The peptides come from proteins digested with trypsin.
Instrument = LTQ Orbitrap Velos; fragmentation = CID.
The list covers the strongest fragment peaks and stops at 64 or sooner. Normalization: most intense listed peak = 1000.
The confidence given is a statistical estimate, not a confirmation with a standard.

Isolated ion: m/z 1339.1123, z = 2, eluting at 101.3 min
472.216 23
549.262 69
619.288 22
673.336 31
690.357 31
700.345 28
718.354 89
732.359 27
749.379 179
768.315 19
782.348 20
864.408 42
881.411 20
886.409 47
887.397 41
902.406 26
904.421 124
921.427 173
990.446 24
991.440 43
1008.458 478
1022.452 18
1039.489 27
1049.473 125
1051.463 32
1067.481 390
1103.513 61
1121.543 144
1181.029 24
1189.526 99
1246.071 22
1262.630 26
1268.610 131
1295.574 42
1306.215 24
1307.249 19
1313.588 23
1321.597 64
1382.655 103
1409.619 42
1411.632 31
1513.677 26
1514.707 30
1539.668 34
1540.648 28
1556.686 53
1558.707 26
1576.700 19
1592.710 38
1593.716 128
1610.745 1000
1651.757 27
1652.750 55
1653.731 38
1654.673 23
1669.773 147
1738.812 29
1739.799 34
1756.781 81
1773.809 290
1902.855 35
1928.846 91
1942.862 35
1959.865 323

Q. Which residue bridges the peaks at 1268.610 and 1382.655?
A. Measured gap 114.045 versus residue mass 114.043: a match to asparagine (N).

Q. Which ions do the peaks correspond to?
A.
  549.262 y5
  749.379 y7
  864.408 y8
  921.427 y9
  1008.458 y10
  1121.543 y11
  1268.610 y12
  1382.655 y13
  1513.677 y14
  1610.745 y15
  1773.809 y16
  1902.855 y17
  1959.865 y18
  1103.513 y20++
  1189.526 y22++
  1246.071 y23++
  472.216 b4
  619.288 b5
  718.354 b6
  904.421 b8
  1067.481 b9
  1295.574 b11
  1409.619 b12
  1556.686 b13
  1669.773 b14
  1928.846 b17
  732.359 y7-NH3
  990.446 y10-H2O
  991.440 y10-NH3
  1593.716 y15-NH3
  1942.862 y18-NH3
  1181.029 y22-NH3++
  700.345 b6-H2O
  886.409 b8-H2O
  1049.473 b9-H2O
  1539.668 b13-NH3
  1651.757 b14-H2O
  1652.750 b14-NH3
  690.357 a6
  1039.489 a9

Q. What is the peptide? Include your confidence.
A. WLGDFVGEYPMNFISGDSINNSSK 0.99

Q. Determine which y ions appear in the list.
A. y5, y7, y8, y9, y10, y11, y12, y13, y14, y15, y16, y17, y18, y20, y22 and y23.

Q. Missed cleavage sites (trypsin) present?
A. Count: 0.

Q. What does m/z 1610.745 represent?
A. That's y15 at m/z 1610.745, in other words the last 15 residues (PMNFISGDSINNSSK), charge 1+.